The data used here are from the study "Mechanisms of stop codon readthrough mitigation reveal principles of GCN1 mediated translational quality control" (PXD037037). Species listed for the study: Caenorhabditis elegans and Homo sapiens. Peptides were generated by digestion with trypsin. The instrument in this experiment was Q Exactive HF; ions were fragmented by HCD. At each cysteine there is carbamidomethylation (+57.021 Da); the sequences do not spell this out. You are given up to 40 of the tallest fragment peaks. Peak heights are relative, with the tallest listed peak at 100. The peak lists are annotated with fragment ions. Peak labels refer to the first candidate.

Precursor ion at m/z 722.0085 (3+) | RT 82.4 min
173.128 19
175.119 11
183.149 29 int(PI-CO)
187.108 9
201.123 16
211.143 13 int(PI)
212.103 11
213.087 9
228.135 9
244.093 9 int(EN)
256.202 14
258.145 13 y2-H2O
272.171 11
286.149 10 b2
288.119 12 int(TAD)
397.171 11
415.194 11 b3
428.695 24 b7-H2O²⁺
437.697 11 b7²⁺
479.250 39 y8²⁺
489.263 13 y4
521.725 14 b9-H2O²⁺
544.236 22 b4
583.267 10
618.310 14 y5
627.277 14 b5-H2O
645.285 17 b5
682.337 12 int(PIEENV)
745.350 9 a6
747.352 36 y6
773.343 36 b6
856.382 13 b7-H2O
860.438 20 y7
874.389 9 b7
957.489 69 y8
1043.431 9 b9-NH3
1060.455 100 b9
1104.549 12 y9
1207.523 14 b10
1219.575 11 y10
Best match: REEETQTADFPIEENVEK (near certain)
Modifications: none | Theoretical neutral mass: 2162.9968 Da | Precursor mass error: +3.2 ppm | Backbone bonds with an ion: 13 of 17 | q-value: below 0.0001 | Residues the ladder does not order: R1-E2, N15-K18